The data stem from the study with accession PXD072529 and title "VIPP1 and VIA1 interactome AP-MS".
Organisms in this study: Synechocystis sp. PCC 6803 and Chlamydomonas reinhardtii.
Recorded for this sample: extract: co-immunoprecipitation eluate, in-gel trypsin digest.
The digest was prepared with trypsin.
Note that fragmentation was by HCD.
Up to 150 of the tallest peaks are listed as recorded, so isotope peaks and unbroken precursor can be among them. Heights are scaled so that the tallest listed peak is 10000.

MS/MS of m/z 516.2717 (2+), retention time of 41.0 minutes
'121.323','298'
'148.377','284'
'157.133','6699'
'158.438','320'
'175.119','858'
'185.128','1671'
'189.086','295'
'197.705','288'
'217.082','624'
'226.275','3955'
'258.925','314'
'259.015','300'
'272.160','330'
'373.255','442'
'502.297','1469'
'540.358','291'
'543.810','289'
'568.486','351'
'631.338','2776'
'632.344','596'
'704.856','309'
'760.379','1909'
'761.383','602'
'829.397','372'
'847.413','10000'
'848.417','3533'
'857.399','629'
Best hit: ALSEEEVVR, 99%
Modified residues: none
Formula: C43H74N12O17
Error: -0.6 ppm
Backbone bonds with an ion: 6 of 8
Stretches of unproven order: A1-L2
Fragment ions:
175.119	y1
373.255	y3
502.297	y4
631.338	y5
760.379	y6
847.413	y7
185.128	b2
272.160	b3
829.397	y7-H2O
157.133	a2
189.086	internal-SE-CO
217.082	internal-SE
632.344	y5 13C
761.383	y6 13C
848.417	y7 13C